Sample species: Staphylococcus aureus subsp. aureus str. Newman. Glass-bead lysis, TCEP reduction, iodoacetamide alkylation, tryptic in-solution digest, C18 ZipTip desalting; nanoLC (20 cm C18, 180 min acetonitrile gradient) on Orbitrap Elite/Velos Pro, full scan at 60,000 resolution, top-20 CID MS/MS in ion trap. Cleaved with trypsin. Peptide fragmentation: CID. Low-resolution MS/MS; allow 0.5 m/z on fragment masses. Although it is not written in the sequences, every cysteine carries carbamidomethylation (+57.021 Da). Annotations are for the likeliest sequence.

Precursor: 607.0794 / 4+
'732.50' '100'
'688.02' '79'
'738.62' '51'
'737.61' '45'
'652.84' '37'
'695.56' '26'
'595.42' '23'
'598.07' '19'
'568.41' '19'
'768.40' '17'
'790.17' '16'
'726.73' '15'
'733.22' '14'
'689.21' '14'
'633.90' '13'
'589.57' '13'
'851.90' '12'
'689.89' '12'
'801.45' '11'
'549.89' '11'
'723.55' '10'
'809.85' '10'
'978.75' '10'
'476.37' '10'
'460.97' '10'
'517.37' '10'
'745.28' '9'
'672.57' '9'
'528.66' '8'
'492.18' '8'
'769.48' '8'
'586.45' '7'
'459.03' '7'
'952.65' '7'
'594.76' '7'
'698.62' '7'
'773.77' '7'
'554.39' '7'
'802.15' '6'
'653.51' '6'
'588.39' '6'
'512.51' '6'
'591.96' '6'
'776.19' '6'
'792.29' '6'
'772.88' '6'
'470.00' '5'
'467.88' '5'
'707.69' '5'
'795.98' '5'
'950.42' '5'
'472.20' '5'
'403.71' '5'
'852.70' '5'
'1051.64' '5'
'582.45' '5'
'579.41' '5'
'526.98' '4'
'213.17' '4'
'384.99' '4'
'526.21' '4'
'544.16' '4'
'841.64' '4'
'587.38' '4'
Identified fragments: {"549.89": "y9^2+", "688.02": "y11^2+", "737.61": "y12^2+", "801.45": "y13^2+", "851.90": "y14^2+", "568.41": "y14^3+", "633.90": "y16^3+", "978.75": "y17^2+", "652.84": "y17^3+", "738.62": "y19^3+", "213.17": "b2", "723.55": "b7", "952.65": "b9", "1051.64": "b10", "732.50": "y19-H2O^3+", "517.37": "b10-H2O^2+"}
Candidate: VIEQGPVTQVFENPQHTVTK[Label:13C(6)15N(2)]R[Label:13C(6)15N(4)] (99%)
Formula: C94[13C]12H171N25[15N]6O33
Precursor error: +0.2 ppm
Share of listed intensity explained: 51%
Cleavages seen: 8 of 20
Protein: ABC transporter ATP-binding protein (NWMN_0780, A0A0H3K7P8)
Position in protein: 219-239